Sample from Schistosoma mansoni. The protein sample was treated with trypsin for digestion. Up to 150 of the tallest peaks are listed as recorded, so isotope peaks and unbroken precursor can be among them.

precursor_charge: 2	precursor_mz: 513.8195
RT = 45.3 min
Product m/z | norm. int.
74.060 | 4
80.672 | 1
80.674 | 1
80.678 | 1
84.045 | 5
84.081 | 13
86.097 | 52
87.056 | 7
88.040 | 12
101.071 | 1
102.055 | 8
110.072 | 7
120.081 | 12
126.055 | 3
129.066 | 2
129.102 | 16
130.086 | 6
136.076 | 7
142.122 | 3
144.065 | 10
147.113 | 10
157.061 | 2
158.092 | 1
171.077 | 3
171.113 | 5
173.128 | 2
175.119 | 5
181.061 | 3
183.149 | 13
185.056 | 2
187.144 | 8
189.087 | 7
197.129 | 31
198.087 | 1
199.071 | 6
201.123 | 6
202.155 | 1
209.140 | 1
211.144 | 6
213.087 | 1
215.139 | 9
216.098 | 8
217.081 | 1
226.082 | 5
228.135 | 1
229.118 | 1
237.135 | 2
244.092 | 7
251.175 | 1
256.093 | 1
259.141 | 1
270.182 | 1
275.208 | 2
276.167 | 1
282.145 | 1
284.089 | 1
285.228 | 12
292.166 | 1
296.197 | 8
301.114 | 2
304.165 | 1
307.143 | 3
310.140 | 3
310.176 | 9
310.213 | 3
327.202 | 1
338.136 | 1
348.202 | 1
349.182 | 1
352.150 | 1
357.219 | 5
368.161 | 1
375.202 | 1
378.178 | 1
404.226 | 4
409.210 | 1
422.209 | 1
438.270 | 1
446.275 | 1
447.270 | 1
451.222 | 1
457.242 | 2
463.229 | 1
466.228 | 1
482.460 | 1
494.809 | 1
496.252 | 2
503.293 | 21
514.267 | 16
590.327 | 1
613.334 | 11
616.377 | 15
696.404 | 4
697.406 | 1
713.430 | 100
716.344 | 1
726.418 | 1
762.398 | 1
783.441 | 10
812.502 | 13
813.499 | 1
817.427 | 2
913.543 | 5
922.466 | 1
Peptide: ITVPLVQTR
Posterior probability: 99%
Elemental formula: C46H83N13O13; Calculated mass: 1025.6233 Da; Mass error: +1.1 ppm; Share of listed intensity explained: 54%; Bonds covered: 8 of 8; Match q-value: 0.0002; From protein: Hemicentin-1 (A0A5K4FDL1); Location: 2197-2205; Species: Schistosoma mansoni
Peak annotations: {"175.119": "y1+", "276.167": "y2+", "404.226": "y3+", "503.293": "y4+", "616.377": "y5+", "713.430": "y6+", "357.219": "y6++", "812.502": "y7+", "913.543": "y8+", "215.139": "b2+", "158.092": "y1-NH3+", "259.141": "y2-NH3+", "696.404": "y6-NH3+", "197.129": "b2-H2O+", "296.197": "b3-H2O+", "187.144": "a2+", "173.128": "internal TV-CO", "183.149": "internal PL-CO", "201.123": "internal TV", "211.144": "internal PL", "228.135": "internal VQ", "310.213": "internal VPL", "438.270": "internal PLVQ", "74.060": "T immonium", "84.045": "Q-NH3 immonium", "86.097": "L/I immonium", "101.071": "Q immonium", "697.406": "y6-NH3+ 13C", "813.499": "y7+ 13C"}
Apparently also in the isolation window: NEGLVGFYK [z=2] - y1+ 147.113, b2+ 244.092, b3+ 301.114, y2+ 310.176, y3+ 457.242, y4+ 514.267, y5+ 613.334, y6+ 726.418, y7+ 783.441